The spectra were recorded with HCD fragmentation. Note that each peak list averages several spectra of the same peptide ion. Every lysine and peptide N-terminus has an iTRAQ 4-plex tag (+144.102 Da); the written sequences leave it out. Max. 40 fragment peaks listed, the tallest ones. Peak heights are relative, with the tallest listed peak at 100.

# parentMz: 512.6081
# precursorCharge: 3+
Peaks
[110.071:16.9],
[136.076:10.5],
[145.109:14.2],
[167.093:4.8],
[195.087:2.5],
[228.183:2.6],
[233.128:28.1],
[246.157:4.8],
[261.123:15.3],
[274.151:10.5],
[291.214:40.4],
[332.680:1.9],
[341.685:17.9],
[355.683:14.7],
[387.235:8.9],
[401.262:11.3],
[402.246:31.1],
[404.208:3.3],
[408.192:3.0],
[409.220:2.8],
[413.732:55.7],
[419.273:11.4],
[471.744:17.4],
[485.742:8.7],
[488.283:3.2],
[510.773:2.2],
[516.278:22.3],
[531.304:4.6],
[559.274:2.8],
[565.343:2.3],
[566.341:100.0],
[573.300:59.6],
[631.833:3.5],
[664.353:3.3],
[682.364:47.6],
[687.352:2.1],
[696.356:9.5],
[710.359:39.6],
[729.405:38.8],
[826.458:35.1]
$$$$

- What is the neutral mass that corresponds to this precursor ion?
  Mass (neutral) 1534.802 Da, computed as (m/z − 1.00728) × 3.

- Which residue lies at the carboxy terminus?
  The residue is lysine (K).

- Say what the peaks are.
  imm. H = 110.071, imm. Y = 136.076, cleaved tag = 145.109, internal-GH-28 = 167.093, internal-GH = 195.087, internal-PY-28 = 233.128, a1 = 246.157, internal-PY = 261.123, b1 = 274.151, y1 = 291.214, b5^2+ = 355.683, b2 = 387.235, y2-18 = 401.262, y2-17 = 402.246, b6^2+ = 404.208, internal-PYF = 408.192, y5^2+ = 413.732, y2 = 419.273, b7^2+ = 485.742, a3 = 488.283, y7^2+ = 510.773, b3 = 516.278, b8^2+ = 559.274, y3 = 566.341, b4 = 573.300, y9^2+ = 631.833, a5 = 682.364, b5 = 710.359, y4 = 729.405, y5 = 826.458

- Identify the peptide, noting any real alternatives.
  EIEGHPYFQK (high)

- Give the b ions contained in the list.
  b1, b2, b3, b4, b5, b6, b7 and b8.

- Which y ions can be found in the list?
  y1, y2, y3, y4, y5, y7 and y9.

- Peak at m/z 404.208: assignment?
  mz=404.208; ion=b6^2+; description=the first 6 residues (EIEGHP), charge 2+